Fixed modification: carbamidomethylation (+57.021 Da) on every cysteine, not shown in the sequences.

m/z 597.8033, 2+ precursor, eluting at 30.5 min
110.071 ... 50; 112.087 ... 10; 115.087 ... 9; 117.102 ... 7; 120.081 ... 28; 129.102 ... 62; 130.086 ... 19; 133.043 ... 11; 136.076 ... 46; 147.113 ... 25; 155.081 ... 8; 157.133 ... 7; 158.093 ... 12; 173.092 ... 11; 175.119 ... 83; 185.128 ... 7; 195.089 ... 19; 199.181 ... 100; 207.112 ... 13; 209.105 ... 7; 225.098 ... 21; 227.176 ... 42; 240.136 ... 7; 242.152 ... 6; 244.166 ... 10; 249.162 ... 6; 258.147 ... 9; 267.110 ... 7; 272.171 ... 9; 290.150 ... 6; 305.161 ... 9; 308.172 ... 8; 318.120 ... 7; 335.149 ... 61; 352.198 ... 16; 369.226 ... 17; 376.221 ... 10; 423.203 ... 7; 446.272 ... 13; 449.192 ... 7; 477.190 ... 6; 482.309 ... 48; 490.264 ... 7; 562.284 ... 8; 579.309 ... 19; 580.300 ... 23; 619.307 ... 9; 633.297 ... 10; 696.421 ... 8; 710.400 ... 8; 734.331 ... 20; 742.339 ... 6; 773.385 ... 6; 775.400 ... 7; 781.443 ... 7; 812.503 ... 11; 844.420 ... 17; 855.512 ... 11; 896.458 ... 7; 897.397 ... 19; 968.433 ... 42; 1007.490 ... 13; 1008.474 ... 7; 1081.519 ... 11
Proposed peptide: ILAYDENTQK, high, 99%
Modifications: none; Formula: C52H83N13O19; Calculated mass: 1193.5928 Da; Intensity explained: 37%; From protein: Dipeptidyl peptidase like 10 (DPP10, G1TM04); Location: 414-423
Matched peaks:
110.071 ... 50 (unknown); 112.087 ... 10 (unknown); 115.087 ... 9 (unknown); 117.102 ... 7 (unknown); 120.081 ... 28 (unknown); 129.102 ... 62 (y1-18); 130.086 ... 19 (y1-17); 133.043 ... 11 (unknown); 136.076 ... 46 (imm Y); 147.113 ... 25 (y1); 155.081 ... 8 (unknown); 157.133 ... 7 (unknown); 158.093 ... 12 (unknown); 173.092 ... 11 (unknown); 175.119 ... 83 (unknown); 185.128 ... 7 (unknown); 195.089 ... 19 (unknown); 199.181 ... 100 (a2); 207.112 ... 13 (unknown); 209.105 ... 7 (unknown); 225.098 ... 21 (unknown); 227.176 ... 42 (b2); 240.136 ... 7 (unknown); 242.152 ... 6 (unknown); 244.166 ... 10 (unknown); 249.162 ... 6 (unknown); 258.147 ... 9 (y2-17); 267.110 ... 7 (unknown); 272.171 ... 9 (unknown); 290.150 ... 6 (unknown); 305.161 ... 9 (unknown); 308.172 ... 8 (unknown); 318.120 ... 7 (unknown); 335.149 ... 61 (unknown); 352.198 ... 16 (unknown); 369.226 ... 17 (unknown); 376.221 ... 10 (y3); 423.203 ... 7 (unknown); 446.272 ... 13 (unknown); 449.192 ... 7 (unknown); 477.190 ... 6 (unknown); 482.309 ... 48 (unknown); 490.264 ... 7 (y4); 562.284 ... 8 (unknown); 579.309 ... 19 (unknown); 580.300 ... 23 (unknown); 619.307 ... 9 (y5); 633.297 ... 10 (unknown); 696.421 ... 8 (unknown); 710.400 ... 8 (unknown); 734.331 ... 20 (y6); 742.339 ... 6 (unknown); 773.385 ... 6 (unknown); 775.400 ... 7 (unknown); 781.443 ... 7 (unknown); 812.503 ... 11 (unknown); 844.420 ... 17 (unknown); 855.512 ... 11 (unknown); 896.458 ... 7 (unknown); 897.397 ... 19 (y7); 968.433 ... 42 (y8); 1007.490 ... 13 (unknown); 1008.474 ... 7 (unknown); 1081.519 ... 11 (y9)

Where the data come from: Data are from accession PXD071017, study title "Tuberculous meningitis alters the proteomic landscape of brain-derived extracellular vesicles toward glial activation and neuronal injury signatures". Sample from Oryctolagus cuniculus. Recorded for this sample: material: brain-derived extracellular vesicles. Proteins were subjected to digestion with trypsin. The instrument was Orbitrap Exploris 240.